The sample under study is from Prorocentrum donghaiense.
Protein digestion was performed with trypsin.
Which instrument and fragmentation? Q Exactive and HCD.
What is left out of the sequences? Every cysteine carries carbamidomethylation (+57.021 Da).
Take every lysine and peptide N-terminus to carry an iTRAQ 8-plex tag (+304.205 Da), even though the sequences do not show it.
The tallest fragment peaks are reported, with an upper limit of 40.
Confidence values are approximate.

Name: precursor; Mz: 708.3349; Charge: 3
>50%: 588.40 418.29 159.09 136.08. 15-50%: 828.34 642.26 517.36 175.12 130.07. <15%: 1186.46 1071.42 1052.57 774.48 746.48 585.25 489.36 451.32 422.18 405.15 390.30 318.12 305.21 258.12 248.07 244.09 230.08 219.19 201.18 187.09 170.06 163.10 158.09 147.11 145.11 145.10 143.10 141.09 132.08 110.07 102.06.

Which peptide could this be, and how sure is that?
{"LVAWYDNEWGYSCR": "99%"}

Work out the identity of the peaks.
159.09 (immonium W) | 136.08 (immonium Y) | 418.29 (b(1)) | 588.40 (b(3)) | 642.26 (y(5)) | 517.36 (b(2)) | 828.34 (y(6)) | 175.12 (y(1)) | 422.18 (y(3)) | 774.48 (b(4)) | 305.21 (cleaved tag) | 585.25 (y(4)) | 390.30 (a(1)) | 318.12 (y(2)-17) | 405.15 (y(3)-17) | 489.36 (a(2)) | 1071.42 (y(8)) | 248.07 (internal-SC) | 746.48 (a(4)) | 258.12 (internal-AW) | 158.09 (y(1)-17) | 102.06 (immonium E) | 1186.46 (y(9)) | 1052.57 (b(6)) | 230.08 (internal-DN) | 244.09 (internal-NE)

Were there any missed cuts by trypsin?
There are none.

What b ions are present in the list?
b1, b2, b3, b4 and b6.

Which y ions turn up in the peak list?
y1, y3, y4, y5, y6, y8 and y9.

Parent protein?
Glyceraldehyde-3-phosphate dehydrogenase (GAPDH, T2B2L6), residues 290 to 303; it is shared, with other genes numbering 13.